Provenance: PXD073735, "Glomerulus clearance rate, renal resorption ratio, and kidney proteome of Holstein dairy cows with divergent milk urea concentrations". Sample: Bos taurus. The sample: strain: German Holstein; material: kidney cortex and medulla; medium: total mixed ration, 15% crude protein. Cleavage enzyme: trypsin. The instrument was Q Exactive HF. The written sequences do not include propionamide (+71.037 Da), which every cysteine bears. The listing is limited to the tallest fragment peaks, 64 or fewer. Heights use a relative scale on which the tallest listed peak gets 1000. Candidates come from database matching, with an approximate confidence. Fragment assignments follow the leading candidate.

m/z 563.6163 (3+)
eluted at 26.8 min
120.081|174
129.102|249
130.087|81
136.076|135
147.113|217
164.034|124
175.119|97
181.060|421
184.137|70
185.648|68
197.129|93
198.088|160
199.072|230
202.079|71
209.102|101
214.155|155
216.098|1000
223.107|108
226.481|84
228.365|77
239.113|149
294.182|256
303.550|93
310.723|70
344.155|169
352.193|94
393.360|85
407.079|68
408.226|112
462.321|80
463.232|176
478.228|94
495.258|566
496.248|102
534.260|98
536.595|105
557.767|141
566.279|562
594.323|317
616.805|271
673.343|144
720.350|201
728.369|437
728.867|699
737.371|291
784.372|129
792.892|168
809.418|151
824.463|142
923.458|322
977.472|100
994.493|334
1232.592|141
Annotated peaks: immonium F 120.08, y1-H2O 129.10, y1-NH3 130.09, y1 147.11, b2-H2O 198.09, b2-NH3 199.07, internal HA 209.10, b2 216.10, internal TH 239.11, y2 294.18, b3 344.16, y3 408.23, y4-NH3 478.23, y4 495.26, y10-NH3++ 557.77, y10++ 566.28, y5 594.32, y11++ 616.81, y12++ 673.34, y13-H2O++ 728.37, y13-NH3++ 728.87, y13++ 737.37, y14-NH3++ 792.89, y7 809.42, y8 923.46, y9-NH3 977.47, y9 994.49, y11 1232.59
Proposed sequence: SQQITHANNTVSNFK (confidence 99%)
Modified residues: none | Formula: C71H113N23O25 | Calculated monoisotopic mass: 1687.8278 Da | Mass error: -0.4 ppm | Cleavages seen: 12 of 14 | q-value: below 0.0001 | Organism: Bos taurus | Residues the ladder does not order: S1-Q2, N9-T10